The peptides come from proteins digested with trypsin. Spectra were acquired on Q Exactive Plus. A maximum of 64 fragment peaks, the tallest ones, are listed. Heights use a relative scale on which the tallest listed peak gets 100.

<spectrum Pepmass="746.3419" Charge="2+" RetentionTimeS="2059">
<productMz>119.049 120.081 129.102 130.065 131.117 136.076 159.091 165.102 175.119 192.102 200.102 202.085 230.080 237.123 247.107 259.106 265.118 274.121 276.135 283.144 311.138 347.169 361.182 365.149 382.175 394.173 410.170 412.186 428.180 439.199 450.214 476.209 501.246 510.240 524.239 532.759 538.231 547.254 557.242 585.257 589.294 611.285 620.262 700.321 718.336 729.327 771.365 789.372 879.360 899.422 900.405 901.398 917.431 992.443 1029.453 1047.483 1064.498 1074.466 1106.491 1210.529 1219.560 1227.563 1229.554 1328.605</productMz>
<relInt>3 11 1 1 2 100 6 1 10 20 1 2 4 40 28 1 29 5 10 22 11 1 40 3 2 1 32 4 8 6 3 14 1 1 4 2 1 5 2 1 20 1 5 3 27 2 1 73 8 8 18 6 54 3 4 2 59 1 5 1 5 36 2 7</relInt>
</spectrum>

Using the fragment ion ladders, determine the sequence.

The 2+ precursor ion, m/z 746.3419, has neutral mass 1490.669 Da.

For the y series, read from the C-terminus and start from water plus a proton (19.018):
y1 175.119: +156.101 = R
y(n) 361.182: +186.063 = a gap that may be W, or A + D, or E + G (this step gives no order)
y(n) 476.209: +115.027 = D
y(n) 589.294: +113.085 = L/I
y(n) 718.336: +129.042 = E
y(n) 789.372: +71.036 = A
y(n) 917.431: +128.059 = Q
y(n) 1064.498: +147.067 = F
y(n) 1227.563: +163.065 = Y
y(n) 1328.605: +101.042 = T
What remains between the final y ion and the whole peptide (MH+)? 163.07 = Y

The b series is read from the N-terminus and starts from a proton (1.007):
b2 265.118: +264.111 = a gap that may be T + Y (this step gives no order)
b3 428.180: +163.062 = Y

So far the sequence reads YTYFQAELD<gap 186.063>R, with masses in place of the unread parts. L is written for L/I.

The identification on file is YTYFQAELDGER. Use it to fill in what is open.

186.063 Da is GE, whose residues add up to 186.064.
The peptide's calculated mass is 1490.668 Da.

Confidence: confident, 99%
Peak identities: 175.119 [y1]; 361.182 [y3]; 476.209 [y4]; 589.294 [y5]; 718.336 [y6]; 789.372 [y7]; 917.431 [y8]; 1064.498 [y9]; 1227.563 [y10]; 1328.605 [y11]; 265.118 [b2]; 428.180 [b3]; 700.321 [y6-18]; 771.365 [y7-18]; 899.422 [y8-18]; 900.405 [y8-17]; 450.214 [y8-18^2]; 524.239 [y9-17^2]; 1210.529 [y10-17]; 247.107 [b2-18]; 410.170 [b3-18]; 557.242 [b4-18]; 237.123 [a2]; 200.102 [int QA]; 276.135 [int FQ]; 283.144 [int YF-28]; 311.138 [int YF]; 394.173 [int TYF-18]; 412.186 [int TYF]; 439.199 [int YFQ]; 120.081 [imm(F)]; 136.076 [imm(Y)]
Likely also present: LC[Carbamidomethyl]LNIC[Carbamidomethyl]VGESGDR, charge 2, m/z 746.85; its peaks: 274.121 [b2]; 347.169 [y3]; 501.246 [b4]; 620.262 [y6]; 879.360 [y8]; 992.443 [y9]; 1106.491 [y10]